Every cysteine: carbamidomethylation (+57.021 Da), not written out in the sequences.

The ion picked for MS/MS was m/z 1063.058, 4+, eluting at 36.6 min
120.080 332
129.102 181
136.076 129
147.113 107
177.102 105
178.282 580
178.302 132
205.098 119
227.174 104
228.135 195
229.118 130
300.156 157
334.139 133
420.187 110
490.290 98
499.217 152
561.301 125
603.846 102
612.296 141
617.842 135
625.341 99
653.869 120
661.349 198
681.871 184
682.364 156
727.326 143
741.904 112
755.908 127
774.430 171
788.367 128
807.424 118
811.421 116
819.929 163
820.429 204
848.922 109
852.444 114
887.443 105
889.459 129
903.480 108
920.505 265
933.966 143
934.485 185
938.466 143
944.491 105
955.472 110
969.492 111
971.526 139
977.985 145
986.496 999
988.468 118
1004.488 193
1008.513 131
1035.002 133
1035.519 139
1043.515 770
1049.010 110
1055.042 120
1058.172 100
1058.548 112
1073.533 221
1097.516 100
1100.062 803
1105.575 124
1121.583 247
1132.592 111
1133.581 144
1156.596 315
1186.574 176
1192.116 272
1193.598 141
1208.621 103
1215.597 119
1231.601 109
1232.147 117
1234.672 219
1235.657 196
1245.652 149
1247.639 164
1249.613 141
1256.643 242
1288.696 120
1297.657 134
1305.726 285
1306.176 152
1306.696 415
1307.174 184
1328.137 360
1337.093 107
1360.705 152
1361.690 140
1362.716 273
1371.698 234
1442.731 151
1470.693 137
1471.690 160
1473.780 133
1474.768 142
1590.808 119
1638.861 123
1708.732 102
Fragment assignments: [(147.113, "y(1) +K"), (490.290, "y(4) +TLE"), (661.349, "y(6) +GN"), (774.430, "y(7) +L"), (889.459, "y(8) +D"), (1004.488, "y(9) +D"), (1132.592, "y(10) +K"), (1245.652, "y(11) +L"), (1360.705, "y(12) +D"), (1473.780, "y(13) +I"), (887.443, "y(16)(2+) +NAD"), (986.496, "y(18)(2+) +PT"), (1043.515, "y(19)(2+) +N"), (1100.062, "y(20)(2+) +I"), (1156.596, "y(21)(2+) +I"), (1192.116, "y(22)(2+) +A"), (1256.643, "y(23)(2+) +E"), (1306.176, "y(24)(2+) +V"), (228.135, "b(2) +LN"), (807.424, "b(7)"), (920.505, "b(8) +I"), (1121.583, "b(10) +SN"), (561.301, "b(10)(2+)"), (1234.672, "b(11) +L"), (617.842, "b(11)(2+)"), (1305.726, "b(12) +A"), (1362.716, "b(13) +G"), (681.871, "b(13)(2+)"), (1638.861, "b(15) +FE"), (819.929, "b(15)(2+)"), (933.966, "b(17)(2+) +VE"), (969.492, "b(18)(2+) +A"), (129.102, "y(1)-H2O"), (977.985, "y(18)-NH3(2+)"), (1035.002, "y(19)-NH3(2+)"), (1247.639, "y(23)-H2O(2+)"), (1297.657, "y(24)-NH3(2+)"), (1361.690, "y(25)-H2O(2+)"), (903.480, "b(8)-NH3"), (1288.696, "b(12)-NH3"), (811.421, "b(15)-NH3(2+)"), (1058.548, "precursor-H2O(4+)"), (177.102, "int. GF-CO"), (205.098, "int. GF"), (227.174, "int. LI"), (229.118, "int. EV"), (300.156, "int. VEA"), (334.139, "int. GFE"), (612.296, "int. PTNADI"), (120.080, "F immonium"), (820.429, "b(15)(2+) isotope")]
Candidate: LNLIHSEISNLAGFEVEAIINPTNADIDLKDDLGNTLEK
Estimated confidence: 0.90
Bond coverage: 25 of 38 | Source protein: Isoform 2 of Core histone macro-H2A.1 (Macroh2a1, Q9QZQ8-1) | Location: 197-235 | Taxon: Mus musculus | Measured neutral mass: 4248.203 Da

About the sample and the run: Organism(s): Mus musculus. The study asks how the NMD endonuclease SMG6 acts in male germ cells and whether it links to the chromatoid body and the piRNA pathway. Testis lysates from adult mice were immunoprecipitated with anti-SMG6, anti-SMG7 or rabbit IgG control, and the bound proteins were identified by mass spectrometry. Experimental condition: material: chromatoid body from testis; genotype: control (Smg6 floxed, Ngn3-Cre negative); extract: DDX4 immunoprecipitation (chromatoid body isolation). Digestion protease: trypsin. Spectra were recorded on LTQ Orbitrap Elite using HCD fragmentation.